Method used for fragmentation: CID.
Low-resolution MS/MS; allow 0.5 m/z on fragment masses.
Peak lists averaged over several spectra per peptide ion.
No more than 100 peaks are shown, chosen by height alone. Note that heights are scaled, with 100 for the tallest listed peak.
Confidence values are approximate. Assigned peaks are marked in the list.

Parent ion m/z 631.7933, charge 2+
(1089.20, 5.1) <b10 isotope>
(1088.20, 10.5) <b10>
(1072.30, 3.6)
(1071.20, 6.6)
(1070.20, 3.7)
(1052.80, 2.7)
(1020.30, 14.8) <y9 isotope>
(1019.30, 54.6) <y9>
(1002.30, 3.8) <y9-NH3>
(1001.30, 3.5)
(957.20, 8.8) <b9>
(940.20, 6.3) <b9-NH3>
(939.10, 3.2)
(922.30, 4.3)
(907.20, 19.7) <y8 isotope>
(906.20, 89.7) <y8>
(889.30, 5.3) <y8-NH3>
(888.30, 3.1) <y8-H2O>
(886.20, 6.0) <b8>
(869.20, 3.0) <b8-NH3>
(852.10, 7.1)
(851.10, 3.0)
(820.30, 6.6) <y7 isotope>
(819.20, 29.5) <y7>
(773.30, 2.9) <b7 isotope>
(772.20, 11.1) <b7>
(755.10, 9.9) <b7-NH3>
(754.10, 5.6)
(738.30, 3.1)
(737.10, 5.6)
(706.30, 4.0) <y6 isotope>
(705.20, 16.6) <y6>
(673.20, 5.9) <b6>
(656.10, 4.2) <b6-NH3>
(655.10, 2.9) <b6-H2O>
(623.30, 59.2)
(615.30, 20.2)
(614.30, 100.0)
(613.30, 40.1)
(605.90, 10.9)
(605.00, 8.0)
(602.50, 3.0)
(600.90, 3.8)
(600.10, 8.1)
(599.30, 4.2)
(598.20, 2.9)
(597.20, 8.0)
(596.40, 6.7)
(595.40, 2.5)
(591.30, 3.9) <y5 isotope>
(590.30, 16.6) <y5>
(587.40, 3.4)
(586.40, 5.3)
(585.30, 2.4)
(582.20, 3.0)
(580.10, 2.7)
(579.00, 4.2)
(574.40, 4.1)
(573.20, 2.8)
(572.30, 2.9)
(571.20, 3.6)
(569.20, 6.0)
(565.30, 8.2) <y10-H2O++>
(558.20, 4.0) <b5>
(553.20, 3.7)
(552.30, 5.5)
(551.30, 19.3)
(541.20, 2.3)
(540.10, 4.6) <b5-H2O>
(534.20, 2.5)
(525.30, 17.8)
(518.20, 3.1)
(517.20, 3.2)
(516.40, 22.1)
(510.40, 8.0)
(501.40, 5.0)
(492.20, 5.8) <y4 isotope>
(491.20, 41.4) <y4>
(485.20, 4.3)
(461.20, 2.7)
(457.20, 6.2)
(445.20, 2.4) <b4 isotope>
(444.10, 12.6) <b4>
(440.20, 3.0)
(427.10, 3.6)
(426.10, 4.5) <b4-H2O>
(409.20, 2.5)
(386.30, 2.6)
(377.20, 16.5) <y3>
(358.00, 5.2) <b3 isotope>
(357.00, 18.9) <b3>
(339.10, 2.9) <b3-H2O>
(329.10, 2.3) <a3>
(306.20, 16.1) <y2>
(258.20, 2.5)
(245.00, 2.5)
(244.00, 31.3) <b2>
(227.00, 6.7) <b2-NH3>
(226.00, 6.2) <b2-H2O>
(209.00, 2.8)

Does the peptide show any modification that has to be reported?
None to report.

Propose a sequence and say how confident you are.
{"DQLSNDVNAMR": "99%"}

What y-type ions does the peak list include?
y2, y3, y4, y5, y6, y7, y8 and y9.

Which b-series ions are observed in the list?
b2, b3, b4, b5, b6, b7, b8, b9 and b10.